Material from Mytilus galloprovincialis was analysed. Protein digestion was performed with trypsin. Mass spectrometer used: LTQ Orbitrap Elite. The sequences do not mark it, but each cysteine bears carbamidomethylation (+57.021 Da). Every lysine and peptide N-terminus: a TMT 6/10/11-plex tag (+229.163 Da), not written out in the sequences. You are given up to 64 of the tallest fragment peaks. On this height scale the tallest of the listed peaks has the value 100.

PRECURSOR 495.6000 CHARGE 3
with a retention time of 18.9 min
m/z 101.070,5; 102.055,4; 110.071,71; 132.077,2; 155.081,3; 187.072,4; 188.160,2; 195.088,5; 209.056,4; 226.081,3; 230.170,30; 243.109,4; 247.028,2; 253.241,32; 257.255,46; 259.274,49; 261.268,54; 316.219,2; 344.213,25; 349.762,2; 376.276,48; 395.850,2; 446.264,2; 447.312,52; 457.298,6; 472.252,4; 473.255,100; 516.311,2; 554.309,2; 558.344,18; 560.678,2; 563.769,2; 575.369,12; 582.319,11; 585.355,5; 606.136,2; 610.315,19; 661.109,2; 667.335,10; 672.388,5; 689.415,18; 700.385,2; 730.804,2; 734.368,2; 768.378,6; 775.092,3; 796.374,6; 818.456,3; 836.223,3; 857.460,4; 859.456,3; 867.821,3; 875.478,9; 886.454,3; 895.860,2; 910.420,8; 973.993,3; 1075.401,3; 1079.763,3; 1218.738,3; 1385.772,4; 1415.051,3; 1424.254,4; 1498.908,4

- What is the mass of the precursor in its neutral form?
  Take the m/z, subtract 1.00728, multiply what remains by 3, and you get 1483.778 Da.

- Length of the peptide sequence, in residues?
  9 residues.

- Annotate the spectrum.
  376.276 y1 +K; 447.312 y2 +A; 575.369 y3 +Q; 689.415 y4 +N; 818.456 y5 +E; 875.478 y6 +G; 344.213 b1 +N; 473.255 b2 +E; 610.315 b3 +H; 667.335 b4 +G; 796.374 b5 +E; 910.420 b6 +N; 558.344 y3-NH3; 672.388 y4-NH3; 857.460 y6-H2O; 316.219 a1; 582.319 a3; 768.378 a5; 187.072 internal-GE; 195.088 internal-HG; 243.109 internal-NQ; 101.070 Q immonium; 102.055 E immonium; 110.071 H immonium; 230.170 cleaved tag

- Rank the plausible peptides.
  1. NEHGENQAK (secure, 99%)

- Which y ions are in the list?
  y1, y2, y3, y4, y5 and y6.

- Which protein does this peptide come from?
  Ig-like domain-containing protein (MGAL_10B033391, A0A8B6F4R8), residues 325 to 333.